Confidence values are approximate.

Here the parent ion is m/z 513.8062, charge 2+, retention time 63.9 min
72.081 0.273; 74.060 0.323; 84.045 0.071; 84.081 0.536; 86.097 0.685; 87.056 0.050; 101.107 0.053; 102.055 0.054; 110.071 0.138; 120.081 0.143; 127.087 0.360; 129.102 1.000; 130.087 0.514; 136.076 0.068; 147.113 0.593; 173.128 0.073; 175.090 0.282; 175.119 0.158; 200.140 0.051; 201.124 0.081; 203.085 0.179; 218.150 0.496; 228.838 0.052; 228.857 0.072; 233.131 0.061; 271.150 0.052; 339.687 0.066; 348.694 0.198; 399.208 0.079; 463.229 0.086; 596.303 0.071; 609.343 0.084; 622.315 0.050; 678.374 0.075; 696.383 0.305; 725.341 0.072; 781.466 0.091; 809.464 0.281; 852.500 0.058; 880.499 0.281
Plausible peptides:
* NRQPLSLAK (near certain)
Monoisotopic mass: 1025.5982 Da; Intensity explained: 69%; Cleavages seen: 6 of 8; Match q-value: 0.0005; From protein: Large ribosomal subunit protein eL18 (rpl-18, O45946); Location: 57-65; Measured neutral mass: 1025.598 Da
Annotated peaks: 129.102 [y(1)-H2O], 86.097 [imm. L/I], 147.113 [y(1)], 84.081 [imm. K-NH3], 130.087 [y(1)-NH3], 218.150 [y(2)], 696.383 [b(6)], 809.464 [b(7)], 880.499 [b(8)], 348.694 [b(6) 2+], 781.466 [a(7)], 609.343 [b(5)], 201.124 [y(2)-NH3], 399.208 [b(3)], 678.374 [b(6)-H2O], 84.045 [imm. Q-NH3], 339.687 [b(6)-H2O 2+], 852.500 [a(8)], 101.107 [imm. K], 271.150 [b(2)], 200.140 [y(2)-H2O], 87.056 [a(1)]

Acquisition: Origin (species): Caenorhabditis elegans. Experimental condition: material: whole animals, neuronal proteins labelled by TurboID; genotype: pan-neuronal pkc-1(A160E) gain of function; pan-neuronal TurboID; time: young adult; extract: streptavidin-enriched proteins, total peptides. Digested with trypsin. Peptides were fragmented with HCD and the spectra were recorded on Q Exactive HF.